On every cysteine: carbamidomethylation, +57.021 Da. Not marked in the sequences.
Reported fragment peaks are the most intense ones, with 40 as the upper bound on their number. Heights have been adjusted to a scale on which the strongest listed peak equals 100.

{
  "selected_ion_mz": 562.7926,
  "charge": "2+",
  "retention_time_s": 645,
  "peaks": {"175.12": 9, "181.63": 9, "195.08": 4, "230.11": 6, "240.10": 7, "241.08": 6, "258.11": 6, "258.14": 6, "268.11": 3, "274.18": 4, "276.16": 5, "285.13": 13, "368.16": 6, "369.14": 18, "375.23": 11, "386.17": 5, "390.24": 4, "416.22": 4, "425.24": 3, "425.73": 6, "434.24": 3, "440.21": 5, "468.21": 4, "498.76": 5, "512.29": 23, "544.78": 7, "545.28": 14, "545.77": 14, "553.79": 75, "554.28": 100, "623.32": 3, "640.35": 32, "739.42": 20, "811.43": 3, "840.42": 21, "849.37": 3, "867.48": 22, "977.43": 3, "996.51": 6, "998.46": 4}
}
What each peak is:
175.12	y1
230.11	a2
240.10	b2-H2O
241.08	b2-NH3
258.11	b2
274.18	y2
368.16	b3-H2O
369.14	b3-NH3
375.23	y3
386.17	b3
425.24	y7-H2O++
425.73	y7-NH3++
434.24	y7++
468.21	b4-NH3
498.76	y8++
512.29	y4
553.79	precursor-H2O++
554.28	precursor-NH3++
623.32	y5-NH3
640.35	y5
739.42	y6
867.48	y7
996.51	y8
Interpretation: QEQVQHTVR (very high)
Formula: C46H77N17O16; Calculated monoisotopic mass: 1123.5734 Da; Mass error: -2.5 ppm; Cleavages seen: 8 of 8; From protein: Vacuolar transporter chaperone complex subunit 4 (VTC4, P47075); Protein's organism: Saccharomyces cerevisiae; Termini: one end was not made by the enzyme; Order taken from the database: none

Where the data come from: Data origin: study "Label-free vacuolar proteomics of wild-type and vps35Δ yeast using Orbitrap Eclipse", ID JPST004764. Sample origin: Saccharomyces cerevisiae. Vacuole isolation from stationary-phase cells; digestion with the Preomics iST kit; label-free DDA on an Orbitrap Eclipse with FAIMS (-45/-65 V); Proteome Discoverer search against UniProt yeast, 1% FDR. Proteolysis: trypsin. Instrument: Orbitrap Eclipse; fragmentation: HCD.